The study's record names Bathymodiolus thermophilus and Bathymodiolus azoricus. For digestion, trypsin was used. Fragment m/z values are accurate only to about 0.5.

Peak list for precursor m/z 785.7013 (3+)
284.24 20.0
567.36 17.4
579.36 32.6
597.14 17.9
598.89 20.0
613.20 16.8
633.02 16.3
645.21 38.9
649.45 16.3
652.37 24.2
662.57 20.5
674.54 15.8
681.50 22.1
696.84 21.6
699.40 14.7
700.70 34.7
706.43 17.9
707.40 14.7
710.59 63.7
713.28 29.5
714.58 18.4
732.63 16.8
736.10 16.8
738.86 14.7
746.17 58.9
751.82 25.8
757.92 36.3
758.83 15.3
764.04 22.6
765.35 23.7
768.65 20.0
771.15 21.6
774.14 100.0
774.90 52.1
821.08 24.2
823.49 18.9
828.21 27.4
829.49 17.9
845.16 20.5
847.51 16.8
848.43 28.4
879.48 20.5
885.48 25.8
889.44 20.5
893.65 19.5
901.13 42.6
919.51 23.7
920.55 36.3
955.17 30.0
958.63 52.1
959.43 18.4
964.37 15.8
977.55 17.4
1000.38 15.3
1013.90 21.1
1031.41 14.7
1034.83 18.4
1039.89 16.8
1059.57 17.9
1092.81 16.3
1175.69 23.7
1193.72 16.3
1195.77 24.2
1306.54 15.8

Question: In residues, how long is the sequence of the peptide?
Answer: It contains 22 residues.

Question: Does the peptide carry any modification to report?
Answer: Yes: cyclisation to pyroglutamate on the N-terminus.

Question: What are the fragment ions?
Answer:
649.45 y6
732.63 y14++
847.51 y16++
597.14 b11++
1306.54 b12
746.17 b14++
955.17 b18++
848.43 y8-NH3
710.59 b13++ or y20+++
1031.41 y10-H2O or b20-H2O++

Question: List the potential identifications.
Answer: (pyro)-QDLAHNDDTVTIIATDMAGNTR (prob. 98%)

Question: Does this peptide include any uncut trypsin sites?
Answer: No, none.

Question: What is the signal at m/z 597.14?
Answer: It is b11++ at m/z 597.14: the first 11 residues (QDLAHNDDTVT), charge 2+.

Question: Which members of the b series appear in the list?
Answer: b11, b12, b14 and b18.

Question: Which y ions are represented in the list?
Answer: y6, y14 and y16.